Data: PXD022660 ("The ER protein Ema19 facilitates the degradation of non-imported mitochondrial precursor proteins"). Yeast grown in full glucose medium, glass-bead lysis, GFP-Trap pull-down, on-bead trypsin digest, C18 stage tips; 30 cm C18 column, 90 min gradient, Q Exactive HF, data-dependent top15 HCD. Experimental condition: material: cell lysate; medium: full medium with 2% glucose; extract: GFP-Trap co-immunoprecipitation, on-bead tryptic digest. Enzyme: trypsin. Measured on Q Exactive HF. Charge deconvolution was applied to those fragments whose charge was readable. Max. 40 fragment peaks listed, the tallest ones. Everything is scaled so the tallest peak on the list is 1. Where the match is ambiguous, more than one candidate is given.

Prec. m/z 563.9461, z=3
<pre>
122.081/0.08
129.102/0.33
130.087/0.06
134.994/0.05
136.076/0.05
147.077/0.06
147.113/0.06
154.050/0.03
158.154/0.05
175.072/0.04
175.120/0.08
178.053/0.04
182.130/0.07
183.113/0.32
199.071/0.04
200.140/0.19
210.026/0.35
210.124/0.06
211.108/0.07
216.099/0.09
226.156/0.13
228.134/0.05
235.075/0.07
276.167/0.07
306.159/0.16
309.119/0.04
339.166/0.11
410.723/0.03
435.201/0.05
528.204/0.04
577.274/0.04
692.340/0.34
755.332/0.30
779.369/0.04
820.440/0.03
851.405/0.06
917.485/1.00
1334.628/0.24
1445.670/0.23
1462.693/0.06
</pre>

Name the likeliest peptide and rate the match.
1. QVQSQSDPKKEEMR, confident

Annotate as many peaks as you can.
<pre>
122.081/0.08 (?)
129.102/0.33 (?)
130.087/0.06 (?)
134.994/0.05 (?)
136.076/0.05 (?)
147.077/0.06 (?)
147.113/0.06 (?)
154.050/0.03 (?)
158.154/0.05 (?)
175.072/0.04 (?)
175.120/0.08 (y1)
178.053/0.04 (?)
182.130/0.07 (?)
183.113/0.32 (?)
199.071/0.04 (?)
200.140/0.19 (a2)
210.026/0.35 (?)
210.124/0.06 (b2-H2O)
211.108/0.07 (b2-NH3)
216.099/0.09 (internal QS)
226.156/0.13 (internal PK)
228.134/0.05 (b2)
235.075/0.07 (?)
276.167/0.07 (?)
306.159/0.16 (y2)
309.119/0.04 (?)
339.166/0.11 (b3-NH3)
410.723/0.03 (y6++)
435.201/0.05 (y3)
528.204/0.04 (?)
577.274/0.04 (?)
692.340/0.34 (y5)
755.332/0.30 (b7-H2O)
779.369/0.04 (?)
820.440/0.03 (y6)
851.405/0.06 (?)
917.485/1.00 (y7)
1334.628/0.24 (y11)
1445.670/0.23 (y12-NH3)
1462.693/0.06 (y12)
</pre>

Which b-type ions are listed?
b2.

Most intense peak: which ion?
It is y7 at m/z 917.485: the last 7 residues (PKKEEMR), charge 1+.

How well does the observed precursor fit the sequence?
Calculation gives m/z 563.9457, hence an error of +0.8 ppm.